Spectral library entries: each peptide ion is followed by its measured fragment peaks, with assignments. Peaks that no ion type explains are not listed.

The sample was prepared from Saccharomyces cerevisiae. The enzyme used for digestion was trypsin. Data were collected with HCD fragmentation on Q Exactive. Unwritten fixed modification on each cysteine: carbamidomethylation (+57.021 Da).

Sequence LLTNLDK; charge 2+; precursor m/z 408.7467
74.061	7	immonium T
84.082	18	immonium K-NH3
86.097	100	immonium L/I
87.056	4	immonium N
88.040	3	immonium D
101.108	2	immonium K
129.103	31	y1-H2O
130.087	12	y1-NH3
147.113	39	y1
199.181	21	a2
216.098	4	internal-TN
227.175	5	b2
244.129	4	y2-H2O
262.140	19	y2
329.181	2	internal-LTN
375.223	3	y3
399.739	2	p-H2O++
489.266	2	y4
590.314	20	y5
703.401	4	y6
Chance of being right: 99%

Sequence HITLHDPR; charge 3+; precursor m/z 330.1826
70.066	16	immonium P
86.097	100	immonium L/I
88.040	6	immonium D
110.072	72	immonium H
112.087	3	immonium R-NH3
175.119	17	y1
187.144	3	internal-IT-CO
197.129	5	internal-IT-H2O
215.139	4	internal-IT
223.156	9	a2
251.150	12	b2
253.094	11	internal-HD
255.145	2	y2-NH3
262.633	6	y4++
272.172	78	y2
301.675	8	b5++
352.198	8	b3
359.188	21	b6++
447.272	5	b4-H2O
465.282	10	b4
467.225	4	internal-TLHD
Chance of being right: 99%

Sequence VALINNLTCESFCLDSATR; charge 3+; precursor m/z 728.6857
157.133	9	internal-AL-CO
171.113	17	b2
175.119	17	y1
185.128	14	internal-AL
199.181	19	internal-LI-CO
215.139	8	internal-LT
227.175	8	internal-LI
228.135	8	internal-IN
246.127	8	internal-CL-CO
274.122	12	internal-CL
284.196	22	b3
290.081	8	internal-CE
342.178	9	internal-INN
411.694	10	y7++
434.237	38	y4
549.266	58	y5
608.340	10	b6-NH3
625.368	10	b6
662.351	53	y6
738.448	16	b7
822.373	100	y7
969.448	43	y8
1056.479	31	y9
1185.521	15	y10
1197.591	9	b11-H2O
1345.564	9	y11
1446.608	9	y12
Chance of being right: 99%

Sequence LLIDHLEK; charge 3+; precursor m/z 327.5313
84.045	1	immonium E-H2O
84.082	8	immonium K-NH3
86.097	100	immonium L/I
110.072	4	immonium H
129.103	6	y1-H2O
130.087	5	y1-NH3
147.113	8	y1
199.181	24	a2
201.124	3	internal-ID-CO
215.140	2	internal-LE-CO
227.175	5	b2
229.119	1	internal-ID
243.133	2	internal-LE
251.150	1	internal-HL
253.092	3	internal-DH
263.654	3	y4++
276.155	1	y2
321.167	3	y5++
366.178	5	internal-IDH
368.704	4	y6-H2O++
377.709	10	y6++
389.239	3	y3
434.251	7	y7++
479.259	2	internal-LIDH
495.220	2	internal-DHLE
526.298	7	y4
623.315	2	y5-H2O
641.325	13	y5
754.408	5	y6
Chance of being right: 99%